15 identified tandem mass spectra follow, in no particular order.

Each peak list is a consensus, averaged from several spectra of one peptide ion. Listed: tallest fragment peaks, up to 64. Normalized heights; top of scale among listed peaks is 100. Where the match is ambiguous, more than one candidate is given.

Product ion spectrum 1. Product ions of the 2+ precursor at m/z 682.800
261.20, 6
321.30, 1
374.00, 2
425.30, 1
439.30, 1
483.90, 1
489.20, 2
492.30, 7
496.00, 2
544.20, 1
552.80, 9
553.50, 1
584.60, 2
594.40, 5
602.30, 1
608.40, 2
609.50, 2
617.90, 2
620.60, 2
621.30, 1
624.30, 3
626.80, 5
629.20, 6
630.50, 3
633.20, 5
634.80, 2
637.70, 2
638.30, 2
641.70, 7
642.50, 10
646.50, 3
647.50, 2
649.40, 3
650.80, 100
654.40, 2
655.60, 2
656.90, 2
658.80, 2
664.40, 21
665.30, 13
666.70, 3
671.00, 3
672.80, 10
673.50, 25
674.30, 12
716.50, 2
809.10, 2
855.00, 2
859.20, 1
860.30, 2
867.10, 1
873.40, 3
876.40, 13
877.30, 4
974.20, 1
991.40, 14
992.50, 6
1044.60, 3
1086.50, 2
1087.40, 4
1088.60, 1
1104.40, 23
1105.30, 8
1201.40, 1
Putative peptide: IM(ox)IDC(cam)SHGNSSK (0.99)
Mods: oxidation on M2 and carbamidomethylation on C5
Theoretical neutral mass: 1363.5860 Da
Bonds covered: 7 of 11
Fragment matches: 673.50: precursor-18^2, 1104.40: y10, 991.40: y9, 876.40: y8, 552.80: y10^2, 1105.30: y10 iso1, 492.30: y5, 261.20: b2, 992.50: y9 iso1, 629.20: y6, 1087.40: y10-17, 877.30: y8 iso1, 649.40: b5, 873.40: b7, 1044.60: b9, 716.50: y7, 1086.50: y10-18, 489.20: b4, 1088.60: y10-17 iso1

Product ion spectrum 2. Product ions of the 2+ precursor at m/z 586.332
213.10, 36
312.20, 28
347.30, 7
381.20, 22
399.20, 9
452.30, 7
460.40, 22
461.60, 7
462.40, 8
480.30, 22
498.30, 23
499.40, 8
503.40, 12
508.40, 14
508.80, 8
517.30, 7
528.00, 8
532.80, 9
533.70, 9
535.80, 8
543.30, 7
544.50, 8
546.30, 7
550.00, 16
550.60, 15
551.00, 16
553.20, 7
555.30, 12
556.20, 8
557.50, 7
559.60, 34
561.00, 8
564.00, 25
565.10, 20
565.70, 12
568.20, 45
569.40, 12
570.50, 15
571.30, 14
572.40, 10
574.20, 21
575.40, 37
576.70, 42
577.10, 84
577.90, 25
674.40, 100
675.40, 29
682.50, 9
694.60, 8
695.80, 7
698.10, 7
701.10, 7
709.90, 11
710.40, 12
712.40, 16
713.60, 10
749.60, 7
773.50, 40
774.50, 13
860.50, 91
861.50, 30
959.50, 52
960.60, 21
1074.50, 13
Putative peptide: PDVSVVDLTVK (0.99)
Mods: none
Theoretical neutral mass: 1170.6496 Da
Bonds covered: 8 of 10
Fragment matches: 674.40: y6, 860.50: y8, 577.10: precursor-18^2, 959.50: y9, 773.50: y7, 575.40: y5, 213.10: b2, 861.50: y8 iso1, 675.40: y6 iso1, 312.20: b3, 498.30: b5, 381.20: b4-18, 460.40: y4, 480.30: b5-18 or y9^2, 960.60: y9 iso1, 712.40: b7, 1074.50: y10, 774.50: y7 iso1, 399.20: b4, 499.40: b5 iso1, 347.30: y3, 557.50: y5-18

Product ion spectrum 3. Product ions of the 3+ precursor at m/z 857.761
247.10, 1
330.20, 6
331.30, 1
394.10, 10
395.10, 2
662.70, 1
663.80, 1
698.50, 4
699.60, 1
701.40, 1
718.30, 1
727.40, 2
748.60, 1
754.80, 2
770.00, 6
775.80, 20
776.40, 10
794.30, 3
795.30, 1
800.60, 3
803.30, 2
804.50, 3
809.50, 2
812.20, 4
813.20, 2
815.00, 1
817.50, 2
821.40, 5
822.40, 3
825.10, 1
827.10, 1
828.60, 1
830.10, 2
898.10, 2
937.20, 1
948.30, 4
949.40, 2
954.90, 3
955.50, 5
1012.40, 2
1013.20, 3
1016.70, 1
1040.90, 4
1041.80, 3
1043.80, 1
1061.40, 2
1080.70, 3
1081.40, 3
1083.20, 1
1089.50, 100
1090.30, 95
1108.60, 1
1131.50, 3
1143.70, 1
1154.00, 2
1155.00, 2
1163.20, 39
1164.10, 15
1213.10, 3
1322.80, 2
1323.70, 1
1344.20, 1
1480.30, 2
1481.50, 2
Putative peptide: M(ox)VM(ox)PGDNVEMIC(cam)TLIHPIVIEK (0.99)
Mods: oxidation on M1, oxidation on M3 and carbamidomethylation on C12
Theoretical neutral mass: 2570.2617 Da
Bonds covered: 7 of 21
Fragment matches: 1089.50: y19^2, 1163.20: y20^2, 775.80: y20^3 or y13-17^2, 394.10: b3, 955.50: y16^2, 698.50: y6, 1040.90: y18^2, 1080.70: y19-18^2, 898.10: y15^2, 1012.40: y17^2, 1154.00: y20-18^2, 395.10: b3 iso1, 699.60: y6 iso1

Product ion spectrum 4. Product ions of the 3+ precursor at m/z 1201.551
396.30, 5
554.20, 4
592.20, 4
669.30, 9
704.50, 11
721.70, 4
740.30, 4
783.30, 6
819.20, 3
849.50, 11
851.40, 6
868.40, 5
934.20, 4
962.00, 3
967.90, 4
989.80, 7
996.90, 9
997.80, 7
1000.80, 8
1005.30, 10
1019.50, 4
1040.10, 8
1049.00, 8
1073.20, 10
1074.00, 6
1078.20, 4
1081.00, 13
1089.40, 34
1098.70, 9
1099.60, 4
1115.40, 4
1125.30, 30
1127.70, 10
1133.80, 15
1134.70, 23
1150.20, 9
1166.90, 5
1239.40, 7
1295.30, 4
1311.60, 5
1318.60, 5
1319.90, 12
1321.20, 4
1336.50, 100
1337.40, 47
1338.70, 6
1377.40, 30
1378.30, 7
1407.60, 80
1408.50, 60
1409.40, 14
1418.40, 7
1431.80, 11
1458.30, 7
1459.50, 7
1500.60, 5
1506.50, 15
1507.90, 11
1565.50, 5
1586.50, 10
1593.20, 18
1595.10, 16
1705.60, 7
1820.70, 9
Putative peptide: SAWEDFLDC(cam)GNYKPVNISVAPIEEQGEYESR (0.99)
Mods: carbamidomethylation on C9
Theoretical neutral mass: 3601.6307 Da
Bonds covered: 15 of 30
Fragment matches: 1336.50: y11, 1407.60: y12, 1408.50: y12 iso1, 1337.40: y11 iso1, 1089.40: b19-18^2, 1125.30: b20-18^2 or b20-17^2, 1377.40: y24^2, 1506.50: y13, 1133.80: b20^2, 1081.00: y28-18^3, 1319.90: y23^2, 704.50: y12^2, 1507.90: y26^2, 1431.80: b25^2, 849.50: b7, 1073.20: y19^2, 1586.50: b13, 1005.30: b17^2, 669.30: y11^2, 996.90: b17-17^2 or b17-18^2, 1820.70: y16, 1098.70: b19^2, 1040.10: b18-18^2, 1049.00: b18^2, 1239.40: y10, 1458.30: b12, 1459.50: b12 iso1, 851.40: y7-17, 868.40: y7, 1318.60: y11-18, 554.20: y4, 1295.30: b11, 740.30: y6

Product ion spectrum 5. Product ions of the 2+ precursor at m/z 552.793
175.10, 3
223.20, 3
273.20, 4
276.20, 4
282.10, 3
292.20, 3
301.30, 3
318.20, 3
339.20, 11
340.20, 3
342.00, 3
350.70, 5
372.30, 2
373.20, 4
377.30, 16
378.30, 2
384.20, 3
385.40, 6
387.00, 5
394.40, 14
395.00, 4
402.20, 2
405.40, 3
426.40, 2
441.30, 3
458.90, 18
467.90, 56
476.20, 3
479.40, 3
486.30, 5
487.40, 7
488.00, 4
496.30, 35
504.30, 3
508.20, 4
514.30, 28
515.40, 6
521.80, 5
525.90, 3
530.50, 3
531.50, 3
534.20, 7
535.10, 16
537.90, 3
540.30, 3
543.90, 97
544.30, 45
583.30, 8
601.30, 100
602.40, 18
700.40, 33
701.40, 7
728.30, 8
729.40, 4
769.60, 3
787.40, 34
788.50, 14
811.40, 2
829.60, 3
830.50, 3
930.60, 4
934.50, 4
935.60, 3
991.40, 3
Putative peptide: LGFSVSHTTR (0.99)
Mods: none
Theoretical neutral mass: 1103.5724 Da
Bonds covered: 8 of 9
Fragment matches: 601.30: y5, 543.90: precursor-18^2, 467.90: y8^2, 496.30: y9^2 or y4-18, 787.40: y7, 700.40: y6, 514.30: y4, 602.40: y5 iso1, 458.90: y8-18^2, 377.30: y3, 788.50: y7 iso1, 394.40: y7^2, 728.30: b7, 583.30: y5-18, 701.40: y6 iso1, 515.40: y4 iso1, 486.30: b5-18, 350.70: y6^2, 930.60: b9, 276.20: y2, 729.40: b7 iso1, 934.50: y8, 175.10: y1, 504.30: b5, 318.20: b3, 935.60: y8 iso1, 811.40: b8-18, 378.30: y3 iso1

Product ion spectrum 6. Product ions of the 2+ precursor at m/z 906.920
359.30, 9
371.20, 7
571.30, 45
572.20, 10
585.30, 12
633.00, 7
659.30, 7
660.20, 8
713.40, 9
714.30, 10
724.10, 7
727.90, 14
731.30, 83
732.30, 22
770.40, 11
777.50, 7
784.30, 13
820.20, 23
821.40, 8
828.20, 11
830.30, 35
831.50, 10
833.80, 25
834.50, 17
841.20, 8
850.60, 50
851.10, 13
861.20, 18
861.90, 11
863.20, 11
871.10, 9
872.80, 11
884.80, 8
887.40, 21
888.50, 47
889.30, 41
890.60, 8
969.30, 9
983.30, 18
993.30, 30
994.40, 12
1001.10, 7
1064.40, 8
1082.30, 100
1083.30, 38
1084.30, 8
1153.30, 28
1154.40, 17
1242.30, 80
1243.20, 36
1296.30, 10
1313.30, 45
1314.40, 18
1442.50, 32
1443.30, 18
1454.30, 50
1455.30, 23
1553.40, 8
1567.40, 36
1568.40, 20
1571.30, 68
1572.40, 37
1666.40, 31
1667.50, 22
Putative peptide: IKEEC(cam)C(cam)YVC(cam)PDIVK (0.99)
Mods: carbamidomethylation on C5, carbamidomethylation on C6 and carbamidomethylation on C9
Theoretical neutral mass: 1811.8256 Da
Bonds covered: 12 of 13
Fragment matches: 1082.30: b8, 731.30: y6, 1242.30: b9, 1571.30: y12, 1454.30: b11, 850.60: y13^2, 571.30: y5, 1313.30: y10, 1083.30: b8 iso1, 1572.40: y12 iso1, 1243.20: b9 iso1, 1567.40: b12, 830.30: y7, 1442.50: y11, 1666.40: b13, 993.30: y8, 1153.30: y9, 833.80: b13^2, 820.20: b6, 1455.30: b11 iso1, 732.30: y6 iso1, 1667.50: b13 iso1, 1568.40: b12 iso1, 1443.30: y11 iso1, 1314.40: y10 iso1, 983.30: b7, 1154.40: y9 iso1, 727.90: b11^2, 784.30: b12^2, 994.40: y8 iso1, 1296.30: y10-17, 572.20: y5 iso1, 714.30: y6-17, 359.30: y3, 660.20: b5, 1553.40: y12-18, 841.20: y13-18^2, 1064.40: b8-18, 371.20: b3

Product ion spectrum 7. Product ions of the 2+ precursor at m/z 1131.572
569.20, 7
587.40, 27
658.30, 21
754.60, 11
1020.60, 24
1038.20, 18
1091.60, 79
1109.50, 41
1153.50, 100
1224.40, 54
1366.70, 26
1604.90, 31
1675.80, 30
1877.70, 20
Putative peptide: LATVPSGGAAAAAAPAAAGGAAPAAEEA (0.90)
Mods: none
Theoretical neutral mass: 2261.1288 Da
Bonds covered: 7 of 27
Fragment matches: 1153.50: y14, 1091.60: b14-18, 1224.40: y15, 1109.50: b14, 1604.90: b21, 1675.80: b22, 587.40: y6, 1366.70: y17, 1020.60: b13-18, 658.30: y7, 1877.70: y24, 1038.20: b13 or y13-18, 754.60: b9

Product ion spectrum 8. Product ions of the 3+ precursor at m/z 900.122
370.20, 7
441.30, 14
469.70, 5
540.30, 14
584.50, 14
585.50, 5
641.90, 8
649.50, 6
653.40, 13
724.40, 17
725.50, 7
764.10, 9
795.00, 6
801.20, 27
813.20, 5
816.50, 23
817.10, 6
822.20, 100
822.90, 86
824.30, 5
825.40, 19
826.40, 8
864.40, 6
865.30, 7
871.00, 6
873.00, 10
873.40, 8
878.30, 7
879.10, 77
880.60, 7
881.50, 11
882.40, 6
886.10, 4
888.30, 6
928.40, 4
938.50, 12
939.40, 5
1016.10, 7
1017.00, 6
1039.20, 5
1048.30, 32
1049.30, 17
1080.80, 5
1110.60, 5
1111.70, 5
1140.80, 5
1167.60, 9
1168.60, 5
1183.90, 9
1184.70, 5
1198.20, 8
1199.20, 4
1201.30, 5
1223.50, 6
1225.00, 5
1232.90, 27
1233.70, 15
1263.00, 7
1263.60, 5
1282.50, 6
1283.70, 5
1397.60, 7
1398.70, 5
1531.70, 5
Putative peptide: SFPSGKPLNM(ox)ILDDGGDLTALVHER (0.99)
Mods: oxidation on M10
Theoretical neutral mass: 2697.3432 Da
Bonds covered: 17 of 24
Fragment matches: 822.20: y23^3, 822.90: b16^2, 1048.30: y19^2, 1232.90: y23^2, 825.40: y7, 724.40: y6, 540.30: y4, 584.50: y11^2, 441.30: y3, 653.40: y5, 938.50: y8, 1167.60: y11, 1183.90: y22^2, 826.40: y7 iso1, 1198.20: b23^2, 641.90: y12^2, 725.50: y6 iso1, 1397.60: y13, 1282.50: y12, 795.00: b15^2, 1168.60: y11 iso1, 1140.80: y21^2, 939.40: y8 iso1, 1110.60: y10, 1531.70: b14, 886.10: y16^2

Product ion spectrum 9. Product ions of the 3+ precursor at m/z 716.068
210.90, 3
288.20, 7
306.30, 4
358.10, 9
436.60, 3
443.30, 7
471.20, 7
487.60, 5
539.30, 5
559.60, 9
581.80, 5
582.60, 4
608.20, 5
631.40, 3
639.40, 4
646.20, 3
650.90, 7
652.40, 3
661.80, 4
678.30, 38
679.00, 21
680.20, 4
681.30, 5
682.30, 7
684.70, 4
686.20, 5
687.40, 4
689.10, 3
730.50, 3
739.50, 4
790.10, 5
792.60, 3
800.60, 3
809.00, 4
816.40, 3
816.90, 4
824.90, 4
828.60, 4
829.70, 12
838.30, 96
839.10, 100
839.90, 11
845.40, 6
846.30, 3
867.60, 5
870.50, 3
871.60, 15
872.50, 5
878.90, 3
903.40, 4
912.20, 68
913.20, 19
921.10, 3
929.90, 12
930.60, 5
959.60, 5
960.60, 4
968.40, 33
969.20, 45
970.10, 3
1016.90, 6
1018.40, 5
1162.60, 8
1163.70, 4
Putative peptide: LPLFPTTTIGSFPQTKEIR (0.99)
Mods: none
Theoretical neutral mass: 2145.1834 Da
Bonds covered: 8 of 18
Fragment matches: 838.30: y15^2, 912.20: y16^2, 678.30: b13-18^2 or y18^3, 968.40: y17^2, 871.60: y7 or b8, 829.70: y15-18^2, 929.90: b17^2, 559.60: y15^3, 1162.60: y10, 471.20: b4, 288.20: y2, 790.10: y14^2, 581.80: y10^2, 1163.70: y10 iso1, 739.50: y13^2, 306.30: b3-18, 689.10: y12^2

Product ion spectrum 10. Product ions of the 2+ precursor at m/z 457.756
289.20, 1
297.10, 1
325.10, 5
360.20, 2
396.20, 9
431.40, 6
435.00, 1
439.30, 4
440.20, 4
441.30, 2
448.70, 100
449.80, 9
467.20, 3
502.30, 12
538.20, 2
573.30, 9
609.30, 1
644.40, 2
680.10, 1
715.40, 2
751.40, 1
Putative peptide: QAAAAAAAAAK (0.99)
Mods: none
Theoretical neutral mass: 913.4981 Da
Bonds covered: 7 of 10
Fragment matches: 448.70: precursor-18^2, 502.30: y6, 573.30: y7, 396.20: b5-17, 431.40: y5, 325.10: b4-17, 467.20: b6-17, 715.40: y9, 644.40: y8, 360.20: y4, 609.30: b8-17, 751.40: b10-17, 289.20: y3

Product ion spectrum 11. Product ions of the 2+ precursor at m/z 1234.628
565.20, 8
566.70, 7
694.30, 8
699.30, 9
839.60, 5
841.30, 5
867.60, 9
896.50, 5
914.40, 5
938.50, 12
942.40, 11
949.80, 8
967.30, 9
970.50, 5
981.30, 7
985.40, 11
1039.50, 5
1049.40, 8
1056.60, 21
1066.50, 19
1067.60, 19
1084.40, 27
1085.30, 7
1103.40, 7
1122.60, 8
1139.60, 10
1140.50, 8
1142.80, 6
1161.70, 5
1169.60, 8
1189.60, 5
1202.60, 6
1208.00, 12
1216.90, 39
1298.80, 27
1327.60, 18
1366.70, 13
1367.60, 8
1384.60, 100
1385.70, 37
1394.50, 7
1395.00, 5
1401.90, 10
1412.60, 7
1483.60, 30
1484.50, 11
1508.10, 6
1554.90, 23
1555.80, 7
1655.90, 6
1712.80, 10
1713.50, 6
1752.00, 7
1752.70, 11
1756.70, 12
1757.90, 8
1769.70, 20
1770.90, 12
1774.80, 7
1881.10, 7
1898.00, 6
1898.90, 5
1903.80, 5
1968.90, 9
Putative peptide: LC(cam)LLAQGGTAVGTGLNTFEGFDVK (0.99)
Mods: carbamidomethylation on C2
Theoretical neutral mass: 2467.2417 Da
Bonds covered: 15 of 23
Fragment matches: 1384.60: y13, 1385.70: y13 iso1, 1483.60: y14, 1084.40: b11, 1554.90: y15, 1056.60: y9 or a11, 1769.70: y18, 1067.60: b11-17, 1066.50: b11-18, 1327.60: y12, 1366.70: y13-18, 1756.70: b18-18, 1752.70: y18-17, 985.40: b10, 942.40: y8, 1484.50: y14 iso1, 1712.80: y17, 1968.90: y20, 699.30: b6, 967.30: b10-18, 565.20: y5, 1169.60: y10, 694.30: y6, 1394.50: b15-18, 1752.00: y18-18, 1085.30: b11 iso1, 1412.60: b15, 1774.80: b18, 1555.80: y15 iso1, 1655.90: y16, 1898.00: y19, 1903.80: b19, 841.30: y7, 1898.90: y19 iso1, 896.50: b9-18, 1039.50: y9-17, 914.40: b9

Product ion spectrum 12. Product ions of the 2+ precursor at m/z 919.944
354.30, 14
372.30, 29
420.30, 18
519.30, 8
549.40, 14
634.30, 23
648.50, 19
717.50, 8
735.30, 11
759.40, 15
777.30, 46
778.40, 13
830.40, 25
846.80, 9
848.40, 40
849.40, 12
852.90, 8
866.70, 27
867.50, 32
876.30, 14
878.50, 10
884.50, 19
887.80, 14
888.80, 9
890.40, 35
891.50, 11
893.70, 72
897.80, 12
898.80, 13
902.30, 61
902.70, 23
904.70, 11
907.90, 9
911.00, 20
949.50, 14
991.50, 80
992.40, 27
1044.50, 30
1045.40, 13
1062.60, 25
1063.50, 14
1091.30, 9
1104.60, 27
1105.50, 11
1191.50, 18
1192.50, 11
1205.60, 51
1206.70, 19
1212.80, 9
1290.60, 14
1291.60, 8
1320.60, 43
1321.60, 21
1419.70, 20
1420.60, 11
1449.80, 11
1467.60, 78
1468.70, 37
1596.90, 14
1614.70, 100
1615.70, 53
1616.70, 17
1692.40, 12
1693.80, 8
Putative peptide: SHFFDTLTIEVESADK (0.99)
Mods: none
Theoretical neutral mass: 1837.8734 Da
Bonds covered: 11 of 15
Fragment matches: 1614.70: y14, 991.50: y9, 1467.60: y13, 1615.70: y14 iso1, 1205.60: y11, 777.30: y7, 1320.60: y12, 848.40: b7, 1468.70: y13 iso1, 890.40: y8, 1044.50: b9-18, 372.30: b3, 992.40: y9 iso1, 1104.60: y10, 830.40: b7-18, 1062.60: b9, 634.30: b5, 1321.60: y12 iso1, 911.00: precursor-18^2, 1419.70: b12, 1206.70: y11 iso1, 648.50: y6, 1191.50: b10, 420.30: y4, 759.40: y7-18, 1290.60: b11, 949.50: b8, 354.30: b3-18, 1063.50: b9 iso1, 549.40: y5, 778.40: y7 iso1, 1045.40: b9-18 iso1, 849.40: b7 iso1, 1192.50: b10 iso1, 891.50: y8 iso1, 1105.50: y10 iso1, 735.30: b6, 1449.80: y13-18, 1420.60: b12 iso1, 519.30: b4, 717.50: b6-18, 1291.60: b11 iso1

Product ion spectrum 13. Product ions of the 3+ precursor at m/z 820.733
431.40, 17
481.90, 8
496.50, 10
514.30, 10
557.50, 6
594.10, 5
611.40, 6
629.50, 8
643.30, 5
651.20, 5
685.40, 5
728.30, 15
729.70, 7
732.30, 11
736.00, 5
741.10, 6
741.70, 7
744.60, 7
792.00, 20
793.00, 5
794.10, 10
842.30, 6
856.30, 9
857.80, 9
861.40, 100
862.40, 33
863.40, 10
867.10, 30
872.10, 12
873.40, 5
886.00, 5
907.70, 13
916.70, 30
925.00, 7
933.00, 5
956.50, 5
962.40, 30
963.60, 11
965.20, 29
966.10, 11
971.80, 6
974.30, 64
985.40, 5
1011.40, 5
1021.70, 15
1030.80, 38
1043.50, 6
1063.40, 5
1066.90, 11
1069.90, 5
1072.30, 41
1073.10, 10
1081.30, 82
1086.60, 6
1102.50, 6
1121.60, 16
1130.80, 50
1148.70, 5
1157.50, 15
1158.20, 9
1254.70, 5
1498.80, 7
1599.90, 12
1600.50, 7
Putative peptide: SLVTLDVKPWDDETPMDELEK (0.99)
Mods: none
Theoretical neutral mass: 2459.1778 Da
Bonds covered: 13 of 20
Fragment matches: 861.40: y7, 1081.30: y18^2, 974.30: y16^2, 1130.80: y19^2, 1030.80: y17^2, 862.40: y7 iso1, 916.70: y15^2, 962.40: y8, 867.10: y14^2, 965.20: y16-18^2, 431.40: y7^2, 1121.60: b10-18 or y19-18^2, 1157.50: b20^2, 1021.70: y17-18^2, 728.30: b7, 1599.90: b14, 963.60: y8 iso1, 514.30: b5, 794.10: y13-18^2, 856.30: b8, 857.80: y14-18^2, 481.90: y8^2, 629.50: b6, 1498.80: b13, 971.80: b17^2, 1148.70: b20-18^2, 1254.70: b11, 685.40: b12^2

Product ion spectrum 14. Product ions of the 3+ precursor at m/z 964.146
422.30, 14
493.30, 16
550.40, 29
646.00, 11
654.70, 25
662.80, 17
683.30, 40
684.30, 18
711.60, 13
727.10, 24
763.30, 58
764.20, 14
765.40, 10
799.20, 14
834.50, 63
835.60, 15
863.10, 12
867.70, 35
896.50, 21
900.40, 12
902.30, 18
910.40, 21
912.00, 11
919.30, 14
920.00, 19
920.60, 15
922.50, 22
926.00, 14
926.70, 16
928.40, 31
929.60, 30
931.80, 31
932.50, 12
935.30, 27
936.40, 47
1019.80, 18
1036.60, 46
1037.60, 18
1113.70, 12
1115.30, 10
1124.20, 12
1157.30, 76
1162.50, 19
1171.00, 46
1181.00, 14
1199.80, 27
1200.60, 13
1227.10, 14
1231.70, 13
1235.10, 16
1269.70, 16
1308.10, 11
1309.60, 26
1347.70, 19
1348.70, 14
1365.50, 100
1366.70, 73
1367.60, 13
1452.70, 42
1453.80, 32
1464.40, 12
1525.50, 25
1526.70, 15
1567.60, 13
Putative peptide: NYPAHTVINM(ox)PALSPTMTTGNIGAFQK (0.90)
Mods: oxidation on M10
Theoretical neutral mass: 2889.4153 Da
Bonds covered: 10 of 26
Fragment matches: 1365.50: y13, 1157.30: b10, 1366.70: y13 iso1, 834.50: y8, 763.30: b14^2, 1171.00: b22^2, 1036.60: y10, 1452.70: y14, 683.30: y13^2, 867.70: y17^2, 1453.80: y14 iso1, 928.40: b17^2, 550.40: y5, 1199.80: b23^2, 935.30: y9, 727.10: y14^2, 896.50: b8, 1037.60: y10 iso1, 1235.10: b24^2, 493.30: y4, 835.60: y8 iso1, 422.30: y3

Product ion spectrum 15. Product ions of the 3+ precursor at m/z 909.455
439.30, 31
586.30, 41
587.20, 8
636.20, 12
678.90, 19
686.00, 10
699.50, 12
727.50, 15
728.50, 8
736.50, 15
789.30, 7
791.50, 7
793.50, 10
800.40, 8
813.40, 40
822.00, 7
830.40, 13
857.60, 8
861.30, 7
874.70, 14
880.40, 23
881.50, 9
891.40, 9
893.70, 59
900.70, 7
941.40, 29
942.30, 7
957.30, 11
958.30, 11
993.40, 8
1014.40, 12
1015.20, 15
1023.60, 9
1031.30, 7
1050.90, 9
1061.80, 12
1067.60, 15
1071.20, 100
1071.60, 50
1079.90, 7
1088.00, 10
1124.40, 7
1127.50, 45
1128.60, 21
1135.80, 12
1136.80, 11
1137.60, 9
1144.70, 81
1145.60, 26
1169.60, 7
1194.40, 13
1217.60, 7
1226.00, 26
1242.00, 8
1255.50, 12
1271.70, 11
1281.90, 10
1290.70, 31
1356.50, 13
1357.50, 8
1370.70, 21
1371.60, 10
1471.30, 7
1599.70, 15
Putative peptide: ILILNNEEQGM(ox)VTQWQNLFYEK (0.99)
Mods: oxidation on M11
Theoretical neutral mass: 2725.3422 Da
Bonds covered: 14 of 21
Fragment matches: 1071.20: b18^2, 1144.70: b19^2, 893.70: b15^2, 1127.50: y8, 586.30: y4, 813.40: y6, 1290.70: b21^2, 439.30: y3, 941.40: y7, 1226.00: b20^2, 1370.70: b12, 1128.60: y8 iso1, 678.90: y10^2, 727.50: b13-18^2, 1067.60: b9, 1599.70: b14, 736.50: b13^2, 1356.50: y10, 830.40: y13^2, 1194.40: y19^2, 1014.40: b17^2 or y16-18^2, 1135.80: b19-18^2, 699.50: y5, 636.20: b11^2, 1255.50: y9, 1271.70: b11, 1371.60: b12 iso1, 686.00: b12^2, 1023.60: y16^2, 587.20: y4 iso1, 1357.50: y10 iso1, 800.40: b14^2, 942.30: y7 iso1, 791.50: b14-18^2

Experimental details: The sample was sourced from Schizosaccharomyces pombe. The data were collected using CID fragmentation. The fragment scans are low resolution (about ±0.5 m/z).